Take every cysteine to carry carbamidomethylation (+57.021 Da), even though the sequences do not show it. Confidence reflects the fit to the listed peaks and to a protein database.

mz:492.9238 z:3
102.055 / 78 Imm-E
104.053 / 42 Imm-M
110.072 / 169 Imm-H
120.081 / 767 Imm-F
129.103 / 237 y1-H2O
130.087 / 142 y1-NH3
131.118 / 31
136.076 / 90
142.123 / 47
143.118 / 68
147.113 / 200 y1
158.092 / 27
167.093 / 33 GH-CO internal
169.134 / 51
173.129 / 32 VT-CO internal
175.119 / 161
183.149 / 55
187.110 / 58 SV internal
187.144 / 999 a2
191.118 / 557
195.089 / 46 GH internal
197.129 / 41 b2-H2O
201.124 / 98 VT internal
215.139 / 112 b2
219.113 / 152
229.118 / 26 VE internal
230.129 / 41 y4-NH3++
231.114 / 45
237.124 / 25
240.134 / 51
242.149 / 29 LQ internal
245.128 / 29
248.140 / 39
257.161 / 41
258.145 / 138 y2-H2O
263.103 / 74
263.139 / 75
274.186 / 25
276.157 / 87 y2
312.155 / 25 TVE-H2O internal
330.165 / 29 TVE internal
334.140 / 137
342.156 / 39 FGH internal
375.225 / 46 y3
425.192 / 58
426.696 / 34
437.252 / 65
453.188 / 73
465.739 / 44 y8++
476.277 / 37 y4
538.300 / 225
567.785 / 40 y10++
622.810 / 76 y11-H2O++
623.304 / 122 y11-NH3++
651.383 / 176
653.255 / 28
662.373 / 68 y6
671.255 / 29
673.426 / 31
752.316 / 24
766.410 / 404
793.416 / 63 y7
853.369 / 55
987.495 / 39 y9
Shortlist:
  TLQFGHMSVTVEK [99%]
Modifications: none
Molecular formula: C65H105N17O20S
Explained intensity: 57%
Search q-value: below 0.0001
Residues whose order the peaks leave open: T1-L2, S8-V9

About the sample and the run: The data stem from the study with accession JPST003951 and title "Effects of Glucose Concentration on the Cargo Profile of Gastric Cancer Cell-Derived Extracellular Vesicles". Organism: Mus musculus. Recorded for this sample: strain: GAN-KP gastric cancer cells; material: extracellular vesicles from conditioned medium. Protein digestion was performed with trypsin. The peptides were measured on Q Exactive.